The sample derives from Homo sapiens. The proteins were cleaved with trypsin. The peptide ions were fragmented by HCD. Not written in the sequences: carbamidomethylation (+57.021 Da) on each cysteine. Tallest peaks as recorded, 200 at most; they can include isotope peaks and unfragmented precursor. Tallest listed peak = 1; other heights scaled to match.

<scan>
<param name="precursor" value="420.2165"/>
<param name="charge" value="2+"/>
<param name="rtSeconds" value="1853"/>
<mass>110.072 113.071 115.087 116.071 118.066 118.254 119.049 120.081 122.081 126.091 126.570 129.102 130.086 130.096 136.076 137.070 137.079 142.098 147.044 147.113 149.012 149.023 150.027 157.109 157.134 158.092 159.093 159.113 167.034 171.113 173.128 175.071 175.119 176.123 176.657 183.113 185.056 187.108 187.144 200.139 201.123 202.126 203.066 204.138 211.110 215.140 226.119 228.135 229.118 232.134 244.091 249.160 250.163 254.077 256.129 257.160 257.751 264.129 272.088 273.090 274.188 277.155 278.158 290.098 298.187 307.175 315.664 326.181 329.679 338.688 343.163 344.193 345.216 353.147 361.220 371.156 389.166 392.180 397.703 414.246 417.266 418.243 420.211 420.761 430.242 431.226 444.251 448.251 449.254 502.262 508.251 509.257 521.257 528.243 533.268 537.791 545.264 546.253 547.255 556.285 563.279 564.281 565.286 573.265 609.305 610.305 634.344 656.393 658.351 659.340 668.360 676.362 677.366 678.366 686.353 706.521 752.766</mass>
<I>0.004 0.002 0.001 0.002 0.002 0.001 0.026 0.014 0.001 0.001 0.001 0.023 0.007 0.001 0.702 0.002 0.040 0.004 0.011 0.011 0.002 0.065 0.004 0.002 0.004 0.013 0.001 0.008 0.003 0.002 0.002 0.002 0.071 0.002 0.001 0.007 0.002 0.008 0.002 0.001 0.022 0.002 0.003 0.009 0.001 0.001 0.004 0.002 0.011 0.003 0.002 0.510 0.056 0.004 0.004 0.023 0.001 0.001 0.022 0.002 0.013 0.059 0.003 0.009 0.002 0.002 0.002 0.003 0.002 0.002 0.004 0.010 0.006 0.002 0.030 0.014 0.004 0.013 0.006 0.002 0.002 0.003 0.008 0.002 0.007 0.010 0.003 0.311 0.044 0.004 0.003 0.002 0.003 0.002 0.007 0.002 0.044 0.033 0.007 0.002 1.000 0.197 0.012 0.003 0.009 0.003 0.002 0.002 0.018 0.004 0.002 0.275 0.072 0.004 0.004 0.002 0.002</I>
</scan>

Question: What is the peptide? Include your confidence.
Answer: YLDSSVR
Match confidence: firm, 99%

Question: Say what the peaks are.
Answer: y1+ 175.119; y2+ 274.188; y3+ 361.220; y4+ 448.251; y5+ 563.279; y6+ 676.362; y6++ 338.688; b2+ 277.155; b3+ 392.180; y1-H2O+ 157.109; y1-NH3+ 158.092; y2-NH3+ 257.160; y3-NH3+ 344.193; y4-H2O+ 430.242; y4-NH3+ 431.226; y5-H2O+ 545.264; y5-NH3+ 546.253; y6-H2O+ 658.351; y6-NH3+ 659.340; y6-H2O++ 329.679; a2+ 249.160; int SV-CO 159.113; int SS 175.071; int DS-H2O 185.056; int SV 187.108; int LD-CO 201.123; int DS 203.066; int LD 229.118; int DSS-H2O 272.088; int DSS 290.098; int DSSV 389.166; immonium Y 136.076; immonium Y isotope 137.079; y1+ isotope 176.123; int LD-CO isotope 202.126; a2+ isotope 250.163; int DSS-H2O isotope 273.090; b2+ isotope 278.158; y4+ isotope 449.254; y5-NH3+ isotope 547.255; y5+ isotope 564.281; y5+ 2nd isotope 565.286; y6+ isotope 677.366; y6+ 2nd isotope 678.366